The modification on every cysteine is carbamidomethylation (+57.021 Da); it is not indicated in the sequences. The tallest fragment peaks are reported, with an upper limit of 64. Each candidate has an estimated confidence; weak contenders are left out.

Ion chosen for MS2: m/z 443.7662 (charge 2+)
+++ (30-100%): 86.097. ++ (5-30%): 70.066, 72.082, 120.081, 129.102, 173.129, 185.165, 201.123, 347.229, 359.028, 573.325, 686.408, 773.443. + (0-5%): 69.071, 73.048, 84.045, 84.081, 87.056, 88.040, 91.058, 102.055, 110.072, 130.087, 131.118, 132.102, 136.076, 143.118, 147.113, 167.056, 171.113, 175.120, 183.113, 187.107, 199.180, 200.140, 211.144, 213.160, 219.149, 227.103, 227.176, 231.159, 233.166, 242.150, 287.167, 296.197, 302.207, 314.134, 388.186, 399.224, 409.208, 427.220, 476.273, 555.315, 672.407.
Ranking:
1. ISLPESLK - 0.99
Mods: none; Formula: C40H71N9O13; Monoisotopic mass: 885.5171 Da; Share of listed intensity explained: 70%; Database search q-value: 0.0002; Measured neutral mass: 885.518 Da; Order not fixed by the main ion series: S6-L7
Assigned peaks:
86.097 → imm. L/I
573.325 → y5
70.066 → imm. P
173.129 → a2
201.123 → b2
773.443 → y7
686.408 → y6
129.102 → y1-18
347.229 → y3
314.134 → PES internal
147.113 → y1
183.113 → b2-18
102.055 → imm. E
227.103 → PE internal
84.081 → imm. K-17
84.045 → imm. E-18
427.220 → SLPE internal
287.167 → y5^2
296.197 → b3-18
130.087 → y1-17
555.315 → y5-18
211.144 → LP internal
476.273 → y4

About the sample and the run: Sample organism: Homo sapiens. Sample details: material: dermis (de-epithelialized skin); extract: 0.5 M sodium chloride (loosely bound ECM fraction). The digestion used trypsin. Analysis was carried out on Q Exactive.